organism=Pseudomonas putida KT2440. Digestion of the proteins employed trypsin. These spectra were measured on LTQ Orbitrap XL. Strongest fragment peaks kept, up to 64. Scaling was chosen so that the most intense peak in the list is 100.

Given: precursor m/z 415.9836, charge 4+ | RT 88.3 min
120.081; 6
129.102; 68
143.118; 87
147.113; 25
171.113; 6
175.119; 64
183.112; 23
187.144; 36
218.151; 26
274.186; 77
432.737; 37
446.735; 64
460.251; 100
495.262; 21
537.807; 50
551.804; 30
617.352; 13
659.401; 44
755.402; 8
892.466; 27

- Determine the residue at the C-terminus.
  Arginine, i.e. R.

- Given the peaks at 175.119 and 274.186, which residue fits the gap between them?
  The two peaks differ by 99.067; this matches valine (V), residue mass 99.068.

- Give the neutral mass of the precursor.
  1659.905 Da, the result of (m/z minus 1.00728) times 4.

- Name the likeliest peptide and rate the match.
  LRELQDHPLVGEVR
Confidence: 0.99

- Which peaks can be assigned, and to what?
  y1: 175.119
y2: 274.186
y4: 460.251
b6: 755.402
b7: 892.466
b7 2+: 446.735
b8 2+: 495.262
b9 2+: 551.804

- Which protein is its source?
  Polyamine:pyruvate transaminase (spuC-II, Q88CJ8), residues 361 to 374.

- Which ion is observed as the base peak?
  You are looking at y4 at m/z 460.251, which corresponds to the last 4 residues (GEVR), charge 1+.

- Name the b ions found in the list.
  b6, b7, b8 and b9.